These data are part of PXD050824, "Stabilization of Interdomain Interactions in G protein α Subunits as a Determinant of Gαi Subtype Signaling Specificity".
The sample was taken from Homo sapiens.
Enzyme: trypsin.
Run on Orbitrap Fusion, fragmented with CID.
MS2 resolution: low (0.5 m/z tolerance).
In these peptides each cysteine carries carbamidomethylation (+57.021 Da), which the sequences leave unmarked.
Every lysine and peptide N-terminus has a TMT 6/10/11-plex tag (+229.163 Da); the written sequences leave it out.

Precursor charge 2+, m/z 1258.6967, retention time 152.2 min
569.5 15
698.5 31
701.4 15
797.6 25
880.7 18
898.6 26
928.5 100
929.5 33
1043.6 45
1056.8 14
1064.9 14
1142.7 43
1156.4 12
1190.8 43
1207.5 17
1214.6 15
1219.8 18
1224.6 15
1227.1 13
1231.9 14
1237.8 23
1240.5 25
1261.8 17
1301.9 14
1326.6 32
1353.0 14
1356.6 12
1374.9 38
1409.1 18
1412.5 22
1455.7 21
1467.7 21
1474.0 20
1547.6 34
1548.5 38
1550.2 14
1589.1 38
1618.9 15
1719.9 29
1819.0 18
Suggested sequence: LLLEVTYEAIVDGGINPDSLR [0.99]
Elemental formula: C110[13C]4H187N26[15N]O36; Calculated mass: 2515.3737 Da; Precursor error: +2.1 ppm; Backbone bonds with an ion: 11 of 20; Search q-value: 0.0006; From protein: Fatty acid synthase (FASN, P49327); Position in protein: 81-101; Species: Homo sapiens; Residues whose order the peaks leave open: L1-L3, G13-I15, N16-R21
Ions assigned: [(928.5, "y9"), (1043.6, "y10"), (1190.8, "b8"), (1142.7, "y11"), (1589.1, "b12"), (1374.9, "b10"), (929.5, "y9 M+1"), (1326.6, "y13"), (698.5, "b4"), (1719.9, "y16"), (898.6, "b6"), (797.6, "b5"), (1237.8, "y12-H2O"), (1455.7, "y14"), (1474.0, "b11"), (880.7, "b6-H2O"), (1819.0, "y17"), (1261.8, "b9"), (1618.9, "y15"), (701.4, "y6"), (569.5, "b3")]